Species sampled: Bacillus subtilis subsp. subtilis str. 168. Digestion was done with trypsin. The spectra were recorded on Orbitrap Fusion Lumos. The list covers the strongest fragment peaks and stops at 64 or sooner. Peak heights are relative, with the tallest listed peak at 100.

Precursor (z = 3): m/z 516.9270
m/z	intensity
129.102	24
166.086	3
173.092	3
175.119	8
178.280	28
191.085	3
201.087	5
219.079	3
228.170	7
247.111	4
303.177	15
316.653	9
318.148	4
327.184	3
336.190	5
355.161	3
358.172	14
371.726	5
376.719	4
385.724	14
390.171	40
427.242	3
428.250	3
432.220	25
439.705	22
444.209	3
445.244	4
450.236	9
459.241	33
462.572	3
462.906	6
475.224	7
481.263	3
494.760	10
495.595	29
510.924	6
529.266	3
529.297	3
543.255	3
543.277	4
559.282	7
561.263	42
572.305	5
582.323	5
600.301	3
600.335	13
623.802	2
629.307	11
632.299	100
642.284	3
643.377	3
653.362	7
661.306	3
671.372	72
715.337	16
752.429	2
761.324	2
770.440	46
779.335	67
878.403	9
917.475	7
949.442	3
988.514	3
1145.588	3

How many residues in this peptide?
14 residues in total.

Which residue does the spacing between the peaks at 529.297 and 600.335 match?
The gap is 71.038, which matches alanine (A), residue mass 71.037.

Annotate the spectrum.
175.119  y1 +R
303.177  y2 +Q
432.220  y3 +E
561.263  y4 +E
632.299  y5 +A
316.653  y5²⁺
779.335  y6 +M(+15.99)
390.171  y6²⁺
878.403  y7 +V
439.705  y7²⁺
949.442  y8 +A
475.224  y8²⁺
661.306  y12²⁺
228.170  b2 +VK
428.250  b4 +AE
529.297  b5 +T
600.335  b6 +A
671.372  b7 +A
336.190  b7²⁺
770.440  b8 +V
385.724  b8²⁺
917.475  b9 +M(+15.99)
459.241  b9²⁺
988.514  b10 +A
494.760  b10²⁺
559.282  b11²⁺ +E
623.802  b12²⁺ +E
543.255  y4-H2O
715.337  y6-CH4SO
761.324  y6-H2O
358.172  y6-CH4SO²⁺
629.307  y12-CH4SO²⁺
582.323  b6-H2O
653.362  b7-H2O
327.184  b7-H2O²⁺
752.429  b8-H2O
376.719  b8-H2O²⁺
450.236  b9-H2O²⁺
643.377  a7
495.595  precursor-CH4SO³⁺
510.924  precursor-H2O³⁺
173.092  int(TA)
191.085  int(M(+15.99)A-CO)
201.087  int(AE)
219.079  int(M(+15.99)A)
247.111  int(VM(+15.99))
318.148  int(AVM(+15.99))

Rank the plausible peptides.
VKAETAAVM(+15.99)AEEQR (very likely, 95%)